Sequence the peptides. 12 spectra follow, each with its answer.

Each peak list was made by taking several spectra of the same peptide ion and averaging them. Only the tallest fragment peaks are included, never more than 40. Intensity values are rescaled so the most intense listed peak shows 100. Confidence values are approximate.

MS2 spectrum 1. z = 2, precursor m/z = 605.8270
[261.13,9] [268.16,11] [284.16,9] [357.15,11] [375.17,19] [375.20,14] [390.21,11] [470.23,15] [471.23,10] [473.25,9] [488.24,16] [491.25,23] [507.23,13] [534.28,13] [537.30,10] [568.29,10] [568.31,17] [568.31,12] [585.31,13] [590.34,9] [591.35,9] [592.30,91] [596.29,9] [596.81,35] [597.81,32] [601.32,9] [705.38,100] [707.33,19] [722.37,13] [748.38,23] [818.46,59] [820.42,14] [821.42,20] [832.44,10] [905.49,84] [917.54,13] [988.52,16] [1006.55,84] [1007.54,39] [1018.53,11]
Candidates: {"GFTSLLTTGWK": 0.99}
Share of listed intensity explained: 49%
Cleavages seen: 6 of 10
Stretches of unproven order: G1-T3, G9-K11
Fragment matches:
390.21 y3
488.24 b5-H2O
491.25 y4
568.31 y10-H2O^2
592.30 y5
596.81 precursor-H2O^2
601.32 b6-H2O
705.38 y6
818.46 y7
821.42 b8
905.49 y8

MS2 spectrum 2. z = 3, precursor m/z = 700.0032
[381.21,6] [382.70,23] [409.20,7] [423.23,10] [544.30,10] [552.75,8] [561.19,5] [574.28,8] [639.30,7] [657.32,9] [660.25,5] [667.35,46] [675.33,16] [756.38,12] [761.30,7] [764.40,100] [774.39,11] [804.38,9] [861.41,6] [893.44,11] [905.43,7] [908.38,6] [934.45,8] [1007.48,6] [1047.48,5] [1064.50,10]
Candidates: {"ETPVFTVMEGNEPPFFTR": 0.99}
Share of listed intensity explained: 79%
Cleavages seen: 10 of 17
Stretches of unproven order: E1-T2, P3-F5, T6-V7, P14-F15, F16-R18
Fragment matches:
382.70 y6^2
409.20 b4-H2O
423.23 y3
544.30 internal-PVFTV
574.28 b5
657.32 b6-H2O
667.35 y5
756.38 b7-H2O
764.40 y6
774.39 b7
893.44 y7
905.43 b8
934.45 y16^2
1007.48 y8
1047.48 y9-NH3
1064.50 y9

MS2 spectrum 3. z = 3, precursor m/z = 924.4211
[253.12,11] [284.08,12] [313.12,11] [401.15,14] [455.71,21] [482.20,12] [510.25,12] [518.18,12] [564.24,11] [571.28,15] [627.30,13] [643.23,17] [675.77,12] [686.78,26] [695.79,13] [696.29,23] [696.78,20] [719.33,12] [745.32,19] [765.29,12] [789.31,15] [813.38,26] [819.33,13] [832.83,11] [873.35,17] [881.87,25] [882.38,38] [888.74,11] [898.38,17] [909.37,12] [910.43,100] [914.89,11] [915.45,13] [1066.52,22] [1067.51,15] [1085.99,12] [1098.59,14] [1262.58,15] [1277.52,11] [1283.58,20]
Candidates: {"FTHC[Carbamidomethyl]GWNSTVEAVSEGVPMIC[Carbamidomethyl]HPR": 0.90}
Share of listed intensity explained: 47%
Cleavages seen: 7 of 23
Taxon: Zea mays
Stretches of unproven order: F1-W6, N7-A12, S14-E15, M19-R24
Fragment matches:
455.71 y7^2
518.18 internal-C[Carbamidomethyl]GWN
686.78 b12-H2O^2
695.79 b12^2
745.32 b13^2
789.31 b6
813.38 y6
873.35 b16-NH3^2
881.87 b16^2
882.38 b16^2+i
910.43 y7
1066.52 y9

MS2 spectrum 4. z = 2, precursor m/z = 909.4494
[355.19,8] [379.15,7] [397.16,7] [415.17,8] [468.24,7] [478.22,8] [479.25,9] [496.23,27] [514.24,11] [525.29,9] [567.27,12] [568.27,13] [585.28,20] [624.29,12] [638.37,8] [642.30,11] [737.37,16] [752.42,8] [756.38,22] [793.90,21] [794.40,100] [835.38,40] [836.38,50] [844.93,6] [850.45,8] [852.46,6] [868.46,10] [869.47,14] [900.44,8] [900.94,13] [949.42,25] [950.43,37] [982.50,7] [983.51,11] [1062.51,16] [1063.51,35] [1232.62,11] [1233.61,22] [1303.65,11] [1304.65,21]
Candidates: {"ETPSVAGIIN[Deamidated]PGSDGFQK": 0.98}
Share of listed intensity explained: 76%
Cleavages seen: 10 of 17
Stretches of unproven order: P3-S4, P11-D14, G15-K18
Fragment matches:
355.19 internal-PSVA
397.16 b4-H2O
415.17 b4
479.25 y4
496.23 b5-H2O
514.24 b5
525.29 internal-PSVAGI
567.27 b6-H2O
585.28 b6
624.29 b7-H2O
642.30 b7
737.37 b8-H2O
794.40 y16^2
835.38 y8
836.38 y17-NH3^2
844.93 y17^2
850.45 b9-H2O
868.46 b9
900.44 precursor-H2O^2
900.94 precursor-NH3^2
950.43 y9
983.51 b10
1062.51 b11-H2O
1063.51 y10
1233.61 y12
1304.65 y13

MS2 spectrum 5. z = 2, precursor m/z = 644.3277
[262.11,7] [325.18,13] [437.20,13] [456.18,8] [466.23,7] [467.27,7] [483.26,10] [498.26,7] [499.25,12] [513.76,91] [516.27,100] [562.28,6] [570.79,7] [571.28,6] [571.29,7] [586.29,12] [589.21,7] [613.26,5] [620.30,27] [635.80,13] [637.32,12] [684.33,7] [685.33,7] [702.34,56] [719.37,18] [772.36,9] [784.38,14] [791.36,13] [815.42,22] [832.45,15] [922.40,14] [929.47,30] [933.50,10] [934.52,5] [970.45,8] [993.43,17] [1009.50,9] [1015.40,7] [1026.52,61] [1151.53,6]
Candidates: {"FNPNLWPSGQK": 0.99}
Share of listed intensity explained: 64%
Cleavages seen: 5 of 10
Stretches of unproven order: F1-N2, P7-K11
Fragment matches:
262.11 b2
325.18 internal-PNL
498.26 y5-H2O
499.25 y5-NH3
513.76 y9^2
516.27 y5
562.28 y10-NH3^2
586.29 b5
635.80 precursor-NH3^2
684.33 y6-H2O
702.34 y6
772.36 b6
815.42 y7
929.47 y8
1009.50 y9-NH3
1026.52 y9

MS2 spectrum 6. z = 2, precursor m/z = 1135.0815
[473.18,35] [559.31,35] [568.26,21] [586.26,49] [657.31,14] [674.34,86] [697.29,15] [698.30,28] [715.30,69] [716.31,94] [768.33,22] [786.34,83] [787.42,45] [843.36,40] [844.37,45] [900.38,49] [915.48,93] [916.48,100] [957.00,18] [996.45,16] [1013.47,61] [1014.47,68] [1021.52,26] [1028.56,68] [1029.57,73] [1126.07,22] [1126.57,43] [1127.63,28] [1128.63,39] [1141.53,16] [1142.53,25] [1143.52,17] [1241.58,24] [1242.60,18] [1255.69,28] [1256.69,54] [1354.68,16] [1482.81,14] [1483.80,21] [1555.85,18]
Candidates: {"EVEDLEAGGIQ[Deamidated]VIQIDEAALR": 0.98}
Share of listed intensity explained: 75%
Cleavages seen: 13 of 20
Stretches of unproven order: E1-D4, E17-R21
Fragment matches:
473.18 b4
559.31 y5
568.26 b5-H2O
586.26 b5
657.31 y6-NH3
674.34 y6
697.29 b6-H2O
715.30 b6
768.33 b7-H2O
786.34 b7
787.42 y7
843.36 b8
900.38 b9
915.48 y8
916.48 y8+i
1013.47 b10
1014.47 b10+i
1028.56 y9
1029.57 y9+i
1126.07 precursor-H2O^2
1126.57 precursor-H2O^2+i
1127.63 y10
1128.63 y10+i
1241.58 b12
1242.60 b12+i
1483.80 y14

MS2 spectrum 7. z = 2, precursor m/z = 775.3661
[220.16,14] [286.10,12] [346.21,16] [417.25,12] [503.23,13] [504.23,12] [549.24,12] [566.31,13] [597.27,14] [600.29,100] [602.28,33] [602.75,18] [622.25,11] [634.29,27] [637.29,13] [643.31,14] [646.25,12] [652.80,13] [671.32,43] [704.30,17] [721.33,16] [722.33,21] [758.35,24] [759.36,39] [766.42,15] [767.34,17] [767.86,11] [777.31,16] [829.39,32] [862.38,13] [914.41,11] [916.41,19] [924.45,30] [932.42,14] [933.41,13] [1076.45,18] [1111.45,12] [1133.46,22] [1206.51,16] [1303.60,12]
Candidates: {"FVVAGC[Carbamidomethyl]SASAPPAC[Carbamidomethyl]R": 0.99}
Share of listed intensity explained: 49%
Cleavages seen: 10 of 14
Stretches of unproven order: F1-V2, P12-R15
Fragment matches:
346.21 b3
417.25 b4
503.23 y4
600.29 y5
602.75 y12^2
634.29 b6
671.32 y6
721.33 b7
758.35 y7
829.39 y8
916.41 y9
932.42 b10-H2O
1076.45 y10
1133.46 y11
1303.60 y13

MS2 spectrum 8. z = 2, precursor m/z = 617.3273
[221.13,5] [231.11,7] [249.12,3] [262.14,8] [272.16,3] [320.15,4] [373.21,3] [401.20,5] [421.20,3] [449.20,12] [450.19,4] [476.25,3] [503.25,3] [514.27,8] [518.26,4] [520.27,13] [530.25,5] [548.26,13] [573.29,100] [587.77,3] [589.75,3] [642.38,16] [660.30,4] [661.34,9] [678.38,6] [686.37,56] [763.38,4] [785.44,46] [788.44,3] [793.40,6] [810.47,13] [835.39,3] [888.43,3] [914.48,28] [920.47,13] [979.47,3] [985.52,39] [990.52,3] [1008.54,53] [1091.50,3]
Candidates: {"FTAEVIPVDSR": 0.99}
Share of listed intensity explained: 69%
Cleavages seen: 6 of 10
Stretches of unproven order: F1-T2, P7-D9, S10-R11
Fragment matches:
221.13 a2
231.11 b2-H2O
249.12 b2
262.14 y2
320.15 b3
401.20 internal-TAEV
421.20 a4
449.20 b4
450.19 b4+i
520.27 a5
530.25 b5-H2O
548.26 b5
573.29 y5
661.34 b6
686.37 y6
785.44 y7
914.48 y8
985.52 y9

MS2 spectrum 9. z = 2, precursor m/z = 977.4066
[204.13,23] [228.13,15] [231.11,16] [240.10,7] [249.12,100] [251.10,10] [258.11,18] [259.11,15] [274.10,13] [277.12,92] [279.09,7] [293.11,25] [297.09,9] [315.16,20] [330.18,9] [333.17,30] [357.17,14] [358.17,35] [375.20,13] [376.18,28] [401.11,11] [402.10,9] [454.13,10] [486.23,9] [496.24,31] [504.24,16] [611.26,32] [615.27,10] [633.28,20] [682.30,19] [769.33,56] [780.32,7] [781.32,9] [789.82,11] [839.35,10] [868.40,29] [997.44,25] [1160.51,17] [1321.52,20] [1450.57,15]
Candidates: {"EFVQ[Deamidated]EC[Carbamidomethyl]YEVSADYEGK": 0.99}
Share of listed intensity explained: 73%
Cleavages seen: 11 of 15
Taxon: Zea mays
Stretches of unproven order: E1-F2, Q4-C6, G15-K16
Fragment matches:
204.13 y2
249.12 a2
251.10 internal-DY-CO
259.11 b2-H2O
274.10 internal-SAD
277.12 b2
279.09 internal-DY
293.11 internal-YE
315.16 y3-H2O
333.17 y3
358.17 b3-H2O
376.18 b3
496.24 y4
611.26 y5
682.30 y6
769.33 y7
789.82 y13^2
839.35 y14^2
868.40 y8
997.44 y9
1160.51 y10

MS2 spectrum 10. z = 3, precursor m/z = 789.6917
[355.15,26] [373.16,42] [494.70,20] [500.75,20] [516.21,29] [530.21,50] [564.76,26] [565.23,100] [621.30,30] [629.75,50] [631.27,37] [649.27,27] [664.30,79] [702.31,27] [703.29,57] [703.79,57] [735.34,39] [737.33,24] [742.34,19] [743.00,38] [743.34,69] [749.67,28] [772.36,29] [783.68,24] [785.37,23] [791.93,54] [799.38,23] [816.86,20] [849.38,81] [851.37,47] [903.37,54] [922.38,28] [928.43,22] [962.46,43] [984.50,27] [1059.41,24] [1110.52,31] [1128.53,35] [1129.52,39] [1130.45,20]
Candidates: {"FNHASADGMGAAQFINAVGDM[Oxidation]AR": 0.99}
Share of listed intensity explained: 45%
Cleavages seen: 9 of 22
Stretches of unproven order: F1-G10, G19-R23
Fragment matches:
494.70 b10^2
530.21 b11^2
565.23 y5
629.75 b13^2
664.30 y6
703.29 b14^2
703.79 b14^2+i
735.34 y7
783.68 precursor-H2O^3
785.37 y8-CH4SO
816.86 b16^2
849.38 y8
962.46 y9
1059.41 b11
1130.45 b12

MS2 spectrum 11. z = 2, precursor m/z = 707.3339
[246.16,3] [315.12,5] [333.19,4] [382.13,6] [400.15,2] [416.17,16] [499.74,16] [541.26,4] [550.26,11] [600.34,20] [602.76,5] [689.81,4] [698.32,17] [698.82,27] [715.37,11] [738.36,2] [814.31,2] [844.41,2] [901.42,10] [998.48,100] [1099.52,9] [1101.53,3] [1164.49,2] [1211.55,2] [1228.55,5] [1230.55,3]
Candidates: {"GQETPGEDPAVSAR": 0.99}
Share of listed intensity explained: 91%
Cleavages seen: 9 of 13
Stretches of unproven order: G1-Q2, P9-V11, A13-R14
Fragment matches:
246.16 y2
315.12 b3
333.19 y3
416.17 b4
499.74 y10^2
541.26 y11-H2O^2
550.26 y11^2
600.34 y6
698.32 precursor-H2O^2
698.82 precursor-NH3^2
715.37 y7
814.31 b8
844.41 y8
901.42 y9
998.48 y10
1099.52 y11
1211.55 y12-NH3
1228.55 y12

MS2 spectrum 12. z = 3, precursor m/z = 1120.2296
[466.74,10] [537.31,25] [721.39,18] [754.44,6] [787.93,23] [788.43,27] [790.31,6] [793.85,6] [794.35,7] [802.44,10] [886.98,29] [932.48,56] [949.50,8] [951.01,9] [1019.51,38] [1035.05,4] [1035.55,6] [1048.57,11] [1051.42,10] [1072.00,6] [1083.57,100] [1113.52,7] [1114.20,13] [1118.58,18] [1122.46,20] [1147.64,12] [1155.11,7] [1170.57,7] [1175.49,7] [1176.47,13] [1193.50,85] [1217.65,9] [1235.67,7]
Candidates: {"FSPDDLDNFAAPPAQPTPIFVVSPNPSPPAPR": 0.90}
Share of listed intensity explained: 83%
Cleavages seen: 14 of 31
Stretches of unproven order: F1-D7, N8-F9, P13-A14, P16-T17, P18-F20, P24-N25, P26-S27, P28-R32
Fragment matches:
466.74 y9^2
537.31 y5
721.39 y7
787.93 y15^2
788.43 y15^2+i
790.31 b7
886.98 y17^2
932.48 y9
951.01 y18^2
1019.51 y10
1035.05 y20^2
1035.55 y20^2+i
1051.42 b9
1083.57 y21^2
1118.58 y11
1122.46 b10
1175.49 b11-H2O
1176.47 b11-NH3
1193.50 b11
1217.65 y12

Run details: Taxon: Zea mays. The peptide ions were fragmented by CID.